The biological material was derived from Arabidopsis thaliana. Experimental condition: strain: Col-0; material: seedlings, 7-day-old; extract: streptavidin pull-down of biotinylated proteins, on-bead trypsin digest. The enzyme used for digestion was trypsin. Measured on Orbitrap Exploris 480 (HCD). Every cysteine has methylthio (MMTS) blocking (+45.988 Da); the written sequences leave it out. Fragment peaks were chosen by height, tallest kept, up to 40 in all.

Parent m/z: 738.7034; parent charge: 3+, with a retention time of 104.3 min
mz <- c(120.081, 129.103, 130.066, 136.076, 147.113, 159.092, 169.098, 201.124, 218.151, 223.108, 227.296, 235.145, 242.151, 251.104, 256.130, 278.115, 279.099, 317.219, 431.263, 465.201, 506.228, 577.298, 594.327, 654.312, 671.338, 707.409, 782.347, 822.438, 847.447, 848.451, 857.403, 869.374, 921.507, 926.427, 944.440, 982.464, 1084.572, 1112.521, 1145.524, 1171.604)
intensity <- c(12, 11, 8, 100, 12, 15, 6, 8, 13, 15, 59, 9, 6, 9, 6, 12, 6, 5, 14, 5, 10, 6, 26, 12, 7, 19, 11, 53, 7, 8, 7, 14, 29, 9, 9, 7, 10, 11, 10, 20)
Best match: AGLSDNLADSVSYVDIYNVAK
How sure: near certain, 99%
Modified residues: none | Calculated mass: 2213.0852 Da | Precursor mass error: +1.4 ppm | Backbone bonds with an ion: 14 of 20 | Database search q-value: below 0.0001 | Protein match: Dihydroneopterin aldolase 2 (FOLB2, Q9FM54) | Organism: Arabidopsis thaliana | Order taken from the database: A1-L3, S4-L7, A8-D9
Fragment matches:
129.103: y1-H2O
136.076: immonium Y
147.113: y1
201.124: y2-NH3
218.151: y2
223.108: internal-SY-CO
242.151: b3
251.104: internal-SY
278.115: internal-YN
317.219: y3
431.263: y4
465.201: internal-SYVD
506.228: internal-DIYN
577.298: y5-NH3
594.327: y5
654.312: b7-NH3
671.338: b7
707.409: y6
822.438: y7
857.403: b9
921.507: y8
926.427: b10-H2O
944.440: b10
1084.572: y9
1112.521: b12-H2O
1171.604: y10